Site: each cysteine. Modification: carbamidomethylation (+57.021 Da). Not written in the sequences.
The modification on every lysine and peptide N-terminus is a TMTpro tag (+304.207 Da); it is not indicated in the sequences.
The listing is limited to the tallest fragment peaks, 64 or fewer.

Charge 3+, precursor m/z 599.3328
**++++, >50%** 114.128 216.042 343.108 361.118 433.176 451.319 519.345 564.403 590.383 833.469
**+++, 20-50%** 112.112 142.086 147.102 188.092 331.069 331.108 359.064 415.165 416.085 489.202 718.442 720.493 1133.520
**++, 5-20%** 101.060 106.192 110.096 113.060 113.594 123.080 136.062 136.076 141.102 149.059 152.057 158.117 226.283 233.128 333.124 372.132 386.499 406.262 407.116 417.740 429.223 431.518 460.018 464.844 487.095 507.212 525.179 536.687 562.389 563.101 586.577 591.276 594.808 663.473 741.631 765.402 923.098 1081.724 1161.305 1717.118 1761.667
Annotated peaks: 136.076 = immonium Y | 216.042 = immonium Y(ph) | 406.262 = b1 | 416.085 = int(DY[+79.9663]G) | 451.319 = y1 | 519.345 = b2 | 562.389 = a3 | 564.403 = y2 | 590.383 = b3 | 594.808 = y7-H2O++ | 663.473 = y3 | 718.442 = b4 | 720.493 = y4 | 833.469 = b5 | 1133.520 = b7
First choice: TIAQDY[+79.9663]GVLK
Posterior probability: 99%
Other possibilities: n/a
Formula: C66[13C]14H133N14[15N]4O25P; Calculated monoisotopic mass: 1794.9778 Da; Share of listed intensity explained: 38%; Cleavages seen: 9 of 9; Protein: Peroxiredoxin-1 (PRDX1, Q06830); Precursor neutral mass: 1794.977 Da; Order taken from the database: none

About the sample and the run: Sample from Homo sapiens. Conditions of this sample: material: cultured cancer cells; medium: RPMI-1640 with 10% FBS; extract: phosphotyrosine peptide immunoprecipitation then Fe-NTA enrichment. The protease here was trypsin. The peptide ions were fragmented by HCD; the mass spectrometer was Orbitrap Exploris 480.